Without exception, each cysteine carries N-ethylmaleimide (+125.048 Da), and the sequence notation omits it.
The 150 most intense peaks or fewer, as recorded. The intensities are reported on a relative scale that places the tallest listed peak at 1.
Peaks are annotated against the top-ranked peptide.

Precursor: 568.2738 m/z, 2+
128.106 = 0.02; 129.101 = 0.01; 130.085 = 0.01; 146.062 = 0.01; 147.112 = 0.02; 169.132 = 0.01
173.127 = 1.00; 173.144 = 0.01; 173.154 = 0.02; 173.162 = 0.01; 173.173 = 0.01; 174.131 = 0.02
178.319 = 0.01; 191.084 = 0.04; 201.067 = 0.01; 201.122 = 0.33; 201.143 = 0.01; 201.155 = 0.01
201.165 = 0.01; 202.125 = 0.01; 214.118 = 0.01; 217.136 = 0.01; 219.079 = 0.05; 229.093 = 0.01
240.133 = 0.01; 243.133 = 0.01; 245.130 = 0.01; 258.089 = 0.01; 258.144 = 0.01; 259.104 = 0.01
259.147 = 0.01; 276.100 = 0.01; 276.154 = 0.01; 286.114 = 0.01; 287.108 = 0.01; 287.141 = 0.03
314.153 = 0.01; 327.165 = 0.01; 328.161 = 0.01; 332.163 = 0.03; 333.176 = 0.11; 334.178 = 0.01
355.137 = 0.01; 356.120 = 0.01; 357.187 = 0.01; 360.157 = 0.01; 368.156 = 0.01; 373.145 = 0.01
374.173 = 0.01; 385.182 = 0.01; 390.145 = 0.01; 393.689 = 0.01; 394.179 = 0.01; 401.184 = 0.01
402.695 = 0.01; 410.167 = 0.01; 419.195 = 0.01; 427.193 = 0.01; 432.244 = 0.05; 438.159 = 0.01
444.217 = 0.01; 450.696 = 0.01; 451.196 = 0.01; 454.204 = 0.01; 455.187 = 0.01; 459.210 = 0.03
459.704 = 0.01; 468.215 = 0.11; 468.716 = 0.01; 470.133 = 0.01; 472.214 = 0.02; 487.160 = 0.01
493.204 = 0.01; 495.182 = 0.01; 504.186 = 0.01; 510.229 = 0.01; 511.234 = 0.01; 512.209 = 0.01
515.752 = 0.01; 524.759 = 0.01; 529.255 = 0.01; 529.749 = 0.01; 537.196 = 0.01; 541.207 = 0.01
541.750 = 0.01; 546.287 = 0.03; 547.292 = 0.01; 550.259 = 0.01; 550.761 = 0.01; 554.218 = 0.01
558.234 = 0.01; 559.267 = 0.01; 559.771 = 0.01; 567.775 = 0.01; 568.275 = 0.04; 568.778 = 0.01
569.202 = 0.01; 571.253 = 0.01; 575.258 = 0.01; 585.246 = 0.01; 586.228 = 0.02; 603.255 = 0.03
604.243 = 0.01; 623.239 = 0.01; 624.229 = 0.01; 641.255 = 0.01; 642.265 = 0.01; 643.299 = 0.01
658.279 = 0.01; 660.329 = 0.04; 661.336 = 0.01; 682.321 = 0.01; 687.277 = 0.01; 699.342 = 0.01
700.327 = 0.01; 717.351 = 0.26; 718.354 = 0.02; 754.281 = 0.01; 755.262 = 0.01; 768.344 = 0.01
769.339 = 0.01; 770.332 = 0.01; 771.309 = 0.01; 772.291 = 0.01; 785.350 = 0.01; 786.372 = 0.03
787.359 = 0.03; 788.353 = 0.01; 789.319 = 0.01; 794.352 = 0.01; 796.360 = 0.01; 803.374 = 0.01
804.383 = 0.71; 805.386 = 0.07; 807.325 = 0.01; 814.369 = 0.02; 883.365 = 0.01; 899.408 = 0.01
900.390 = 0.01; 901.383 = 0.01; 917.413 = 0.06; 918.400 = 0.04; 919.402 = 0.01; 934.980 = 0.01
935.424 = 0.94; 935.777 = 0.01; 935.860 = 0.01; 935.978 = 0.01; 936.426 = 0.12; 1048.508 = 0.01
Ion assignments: 129.101 [y(1)-H2O], 130.085 [y(1)-NH3], 147.112 [y(1)], 173.127 [a(2)], 191.084 [int. MS-CO], 201.067 [int. MS-H2O], 201.122 [b(2)], 214.118 [int. NV], 217.136 [int. IM-CO], 219.079 [int. MS], 229.093 [int. NN], 245.130 [int. IM], 258.089 [int. MSG-H2O], 258.144 [y(2)-H2O], 259.104 [int. SGN], 276.100 [int. MSG], 276.154 [y(2)], 286.114 [int. GNN], 314.153 [b(3)-H2O], 328.161 [int. NNV], 332.163 [b(3)], 333.176 [y(3)], 334.178 [y(3) iso1], 373.145 [int. SGNN], 385.182 [int. GNNV], 390.145 [int. MSGN], 393.689 [y(8)-H2O^2], 394.179 [y(8)-NH3^2], 401.184 [b(4)-H2O], 402.695 [y(8)^2], 419.195 [b(4)], 432.244 [y(4)], 459.210 [y(9)-H2O^2], 459.704 [y(9)-NH3^2], 468.215 [y(9)^2], 468.716 [y(9)^2 iso1], 515.752 [y(10)-H2O^2], 524.759 [y(10)^2], 546.287 [y(5)], 547.292 [y(5) iso1], 559.267 [precursor-H2O^2], 559.771 [precursor-H2O^2 iso1], 568.275 [precursor^2], 568.778 [precursor^2 iso1], 643.299 [y(6)-NH3], 660.329 [y(6)], 661.336 [y(6) iso1], 687.277 [b(7)-NH3], 699.342 [y(7)-H2O], 700.327 [y(7)-NH3], 717.351 [y(7)], 718.354 [y(7) iso1], 786.372 [y(8)-H2O], 787.359 [y(8)-NH3], 803.374 [b(8)], 804.383 [y(8)], 805.386 [y(8) iso1], 917.413 [y(9)-H2O], 918.400 [y(9)-NH3], 919.402 [y(9)-NH3 iso1], 935.424 [y(9)], 1048.508 [y(10)]
First choice: SIMSGNNVGEK, 99%
Formula: C45H78N14O18S
Calculated mass: 1134.5339 Da
Error: -0.8 ppm
Cleavages seen: 10 of 10
Measured neutral mass: 1134.533 Da

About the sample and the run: The study covers Yarrowia lipolytica and Rhodotorula toruloides. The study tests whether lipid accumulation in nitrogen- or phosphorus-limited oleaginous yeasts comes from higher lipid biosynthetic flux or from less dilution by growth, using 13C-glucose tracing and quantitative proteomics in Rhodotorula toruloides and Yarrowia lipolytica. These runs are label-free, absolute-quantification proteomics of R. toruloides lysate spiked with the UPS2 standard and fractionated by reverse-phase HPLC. Recorded for this sample: strain: IFO0880; material: cells; method: label-free data-dependent acquisition, Orbitrap Fusion Lumos. Proteolytic enzyme: trypsin. MS/MS fragmentation: HCD.